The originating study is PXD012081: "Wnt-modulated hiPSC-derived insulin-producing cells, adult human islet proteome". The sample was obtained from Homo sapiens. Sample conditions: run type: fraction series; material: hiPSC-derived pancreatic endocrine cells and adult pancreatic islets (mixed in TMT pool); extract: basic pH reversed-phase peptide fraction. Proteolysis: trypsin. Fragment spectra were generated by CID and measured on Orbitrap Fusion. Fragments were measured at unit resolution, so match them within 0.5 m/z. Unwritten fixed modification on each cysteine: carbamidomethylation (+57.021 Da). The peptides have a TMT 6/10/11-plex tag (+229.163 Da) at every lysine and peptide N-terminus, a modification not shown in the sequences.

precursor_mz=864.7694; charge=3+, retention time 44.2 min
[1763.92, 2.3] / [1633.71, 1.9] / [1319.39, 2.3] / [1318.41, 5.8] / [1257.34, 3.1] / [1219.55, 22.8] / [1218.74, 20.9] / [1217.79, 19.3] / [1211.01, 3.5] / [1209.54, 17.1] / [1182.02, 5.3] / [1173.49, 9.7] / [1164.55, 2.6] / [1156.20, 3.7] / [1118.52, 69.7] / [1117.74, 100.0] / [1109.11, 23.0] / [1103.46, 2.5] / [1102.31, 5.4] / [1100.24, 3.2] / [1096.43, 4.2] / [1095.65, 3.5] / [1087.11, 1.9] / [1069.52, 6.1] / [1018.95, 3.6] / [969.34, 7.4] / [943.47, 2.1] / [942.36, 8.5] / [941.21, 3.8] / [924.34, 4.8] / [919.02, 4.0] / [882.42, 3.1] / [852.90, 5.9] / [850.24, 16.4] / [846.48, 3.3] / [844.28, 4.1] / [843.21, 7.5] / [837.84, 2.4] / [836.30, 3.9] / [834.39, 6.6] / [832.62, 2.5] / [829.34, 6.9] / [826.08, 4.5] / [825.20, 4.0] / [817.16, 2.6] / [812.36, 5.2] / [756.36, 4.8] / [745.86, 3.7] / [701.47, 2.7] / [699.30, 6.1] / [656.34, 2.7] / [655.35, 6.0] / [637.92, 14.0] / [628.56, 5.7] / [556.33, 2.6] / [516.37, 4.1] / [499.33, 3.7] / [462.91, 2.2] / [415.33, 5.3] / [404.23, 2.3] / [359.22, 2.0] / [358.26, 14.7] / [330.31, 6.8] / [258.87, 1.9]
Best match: QPTVTSVCSETSQELAEGQRR (confidence 99%)
Modified residues: only the fixed ones
Formula: C102[13C]4H179N32[15N]O40S
Calculated monoisotopic mass: 2591.2812 Da
Bond coverage: 11 of 20
Precursor neutral mass: 2591.286 Da
Ions assigned: 358.26 = b1, 359.22 = b1 M+1, 415.33 = y7²⁺, 556.33 = b3, 637.92 = y11²⁺, 655.35 = b4, 656.34 = b4 M+1, 699.30 = y6-NH3, 756.36 = b5, 812.36 = y7-NH3, 829.34 = y7, 843.21 = b6, 844.28 = b6 M+1, 882.42 = b14²⁺, 919.02 = y16²⁺, 924.34 = b7-H2O, 942.36 = b7, 943.47 = b7 M+1, 969.34 = y17²⁺, 1018.95 = y18²⁺, 1102.31 = b8, 1103.46 = b8 M+1, 1109.11 = y20-H2O²⁺, 1117.74 = y20²⁺, 1173.49 = y10, 1209.54 = b20²⁺, 1318.41 = b10, 1319.39 = b10 M+1